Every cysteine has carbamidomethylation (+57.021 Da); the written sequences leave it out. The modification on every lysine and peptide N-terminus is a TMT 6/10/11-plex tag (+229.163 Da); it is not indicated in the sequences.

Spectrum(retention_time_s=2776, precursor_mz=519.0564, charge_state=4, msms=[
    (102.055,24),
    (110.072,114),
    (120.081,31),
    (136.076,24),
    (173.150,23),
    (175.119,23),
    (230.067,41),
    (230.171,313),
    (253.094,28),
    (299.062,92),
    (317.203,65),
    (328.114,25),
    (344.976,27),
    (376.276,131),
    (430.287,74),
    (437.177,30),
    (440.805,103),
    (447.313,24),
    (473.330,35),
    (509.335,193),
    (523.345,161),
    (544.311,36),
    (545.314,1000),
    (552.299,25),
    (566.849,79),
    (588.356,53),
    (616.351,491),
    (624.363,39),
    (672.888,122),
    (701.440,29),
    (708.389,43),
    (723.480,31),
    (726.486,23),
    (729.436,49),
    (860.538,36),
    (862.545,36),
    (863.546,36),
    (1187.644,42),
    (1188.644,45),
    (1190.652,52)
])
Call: SLDAIPDN(deam)HKFK
Reliability: 99%
PTMs: deamidation on N8 | Formula: C86[13C]12H156N19[15N]3O26 | Bonds covered: 11 of 11 | From protein: F-actin-capping protein subunit beta (Capzb, P47757) | Protein positions: 245-256 | Neutral mass: 2072.196 Da | Residues whose order the peaks leave open: none
Assignments: 376.276 (y1) | 523.345 (y2) | 440.805 (y3^2) | 509.335 (y4^2) | 566.849 (y5^2) | 624.363 (y6^2) | 672.888 (y7^2) | 317.203 (b1) | 430.287 (b2) | 545.314 (b3) | 616.351 (b4) | 729.436 (b5) | 588.356 (a4) | 701.440 (a5) | 253.094 (internal N(deam)H) | 328.114 (internal PDN(deam)) | 110.072 (Imm-H) | 120.081 (Imm-F) | 230.171 (intact tag)

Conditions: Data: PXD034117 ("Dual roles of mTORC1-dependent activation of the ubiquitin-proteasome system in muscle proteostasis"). The biological source of the sample is Mus musculus. Recorded for this sample: material: skeletal muscle. The enzyme used for digestion was trypsin. The instrument used was Q Exactive HF.